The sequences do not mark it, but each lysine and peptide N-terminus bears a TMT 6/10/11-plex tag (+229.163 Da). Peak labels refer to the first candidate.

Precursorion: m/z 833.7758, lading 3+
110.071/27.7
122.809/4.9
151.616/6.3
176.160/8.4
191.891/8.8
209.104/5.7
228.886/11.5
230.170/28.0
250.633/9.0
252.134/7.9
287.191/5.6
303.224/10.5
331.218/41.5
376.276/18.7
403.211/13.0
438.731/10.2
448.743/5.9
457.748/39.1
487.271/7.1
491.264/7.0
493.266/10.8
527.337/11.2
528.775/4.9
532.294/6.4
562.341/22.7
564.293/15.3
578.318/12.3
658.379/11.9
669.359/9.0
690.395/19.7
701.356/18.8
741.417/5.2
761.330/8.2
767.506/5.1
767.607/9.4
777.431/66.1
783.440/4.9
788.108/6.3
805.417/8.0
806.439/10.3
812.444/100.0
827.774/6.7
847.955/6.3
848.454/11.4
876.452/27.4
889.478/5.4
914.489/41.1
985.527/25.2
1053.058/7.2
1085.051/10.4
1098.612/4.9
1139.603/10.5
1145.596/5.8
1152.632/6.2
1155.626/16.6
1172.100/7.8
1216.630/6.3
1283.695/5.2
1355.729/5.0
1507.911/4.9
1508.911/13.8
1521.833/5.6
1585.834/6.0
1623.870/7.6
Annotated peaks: y1 +K = 376.28, y3 +GE = 562.34, y4 +Q = 690.40, y5 +S = 777.43, y6 +H = 914.49, y6^2+ = 457.75, y7 +A = 985.53, y7^2+ = 493.27, y8 +L = 1098.61, y9 +G = 1155.63, y9^2+ = 578.32, y10 +Q = 1283.70, y14 = 1623.87, y14^2+ = 812.44, y15^2+ +A = 847.96, y19^2+ = 1085.05, b1 +T = 331.22, b3 +PV = 527.34, b4 +M = 658.38, b5 +M(ox) = 805.42, b6 +A = 876.45, b9 +PTA = 1145.60, b10 +A = 1216.63, b14 = 1585.83, y6-18^2+ = 448.74, y11-17^2+ = 669.36, y19-64^2+ = 1053.06, b5-64 = 741.42, b10-64 = 1152.63, b14-64 = 1521.83, a1 = 303.22, a6 = 848.45, prec-18^3+ = 827.77, int AH = 209.10, H immonium = 110.07, whole tag = 230.17
Leading candidate: TPVMM(ox)APTAAQGLAHSQGEK
Reliability: 95%
Modified residues: oxidation on M5
Mass error: +1.1 ppm
Bonds covered: 15 of 19
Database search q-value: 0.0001
Order not fixed by the main ion series: P2-V3, P7-A9, G18-E19

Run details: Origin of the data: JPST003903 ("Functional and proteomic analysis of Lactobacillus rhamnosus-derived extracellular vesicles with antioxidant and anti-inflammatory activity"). Origin (species): Lacticaseibacillus rhamnosus. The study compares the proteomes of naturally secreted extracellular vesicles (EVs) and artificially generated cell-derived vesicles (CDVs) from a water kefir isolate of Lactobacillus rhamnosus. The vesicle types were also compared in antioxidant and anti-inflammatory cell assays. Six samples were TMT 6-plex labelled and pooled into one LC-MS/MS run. Sample details: strain: BS-Pro-8 (KCTC 15876BP); material: bacterial vesicles (extracellular vesicles and cell-derived vesicles, pooled); method: TMT 6-plex, nano-LC C18, Orbitrap Exploris 480; tmt channels: extracellular vesicles and cell-derived vesicles. Enzyme used for proteolysis: trypsin. Fragmentation was carried out by HCD.